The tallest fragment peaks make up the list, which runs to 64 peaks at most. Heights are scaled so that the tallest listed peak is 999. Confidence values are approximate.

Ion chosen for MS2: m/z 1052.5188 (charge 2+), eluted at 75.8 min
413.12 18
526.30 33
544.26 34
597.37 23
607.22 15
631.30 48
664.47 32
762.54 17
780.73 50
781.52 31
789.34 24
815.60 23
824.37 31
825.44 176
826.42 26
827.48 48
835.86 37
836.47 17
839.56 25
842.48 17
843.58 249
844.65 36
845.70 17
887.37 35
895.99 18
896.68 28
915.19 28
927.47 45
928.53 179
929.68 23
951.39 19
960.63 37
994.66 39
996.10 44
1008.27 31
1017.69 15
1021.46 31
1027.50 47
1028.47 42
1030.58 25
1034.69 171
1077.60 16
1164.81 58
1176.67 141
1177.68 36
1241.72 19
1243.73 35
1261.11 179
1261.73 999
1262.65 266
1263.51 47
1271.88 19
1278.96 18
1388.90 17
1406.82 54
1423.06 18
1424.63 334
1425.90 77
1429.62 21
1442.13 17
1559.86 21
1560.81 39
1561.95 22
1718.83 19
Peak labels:
526.30: b(5)-H2O+
544.26: b(5)+
664.47: y(6)+
815.60: a(7)+
825.44: b(7)-H2O+
827.48: y(7)+
843.58: b(7)+
844.65: b(7)+ 13C
928.53: y(8)+
929.68: y(8)+ 13C
996.10: y(17)++
1027.50: y(9)+
1077.60: b(9)+
1164.81: y(10)+
1176.67: b(10)+
1177.68: b(10)+ 13C
1243.73: y(11)-H2O+
1261.73: y(11)+
1262.65: y(11)+ 13C
1406.82: y(12)-H2O+
1424.63: y(12)+
1559.86: a(13)+
1560.81: y(13)+
1561.95: y(13)+ 13C
1718.83: b(14)+
Peptide: IAETEK(+8.01)YPHVTYFMSGGR(+10.01) (confident)
PTMs: a heavy SILAC label on K6 and a heavy SILAC label on R18; Chemical formula: C82[13C]12H140N18[15N]6O28S; Monoisotopic mass: 2103.0214 Da; Share of listed intensity explained: 68%; Cleavages seen: 10 of 17; Species: Staphylococcus aureus; Measured neutral mass: 2103.023 Da

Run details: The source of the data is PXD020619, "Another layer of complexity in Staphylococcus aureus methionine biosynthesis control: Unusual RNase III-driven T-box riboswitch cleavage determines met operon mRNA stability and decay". Taxonomy: Staphylococcus aureus subsp. aureus str. Newman. Digestion protease: trypsin. Fragmentation = CID. Fragment m/z values are accurate only to about 0.5.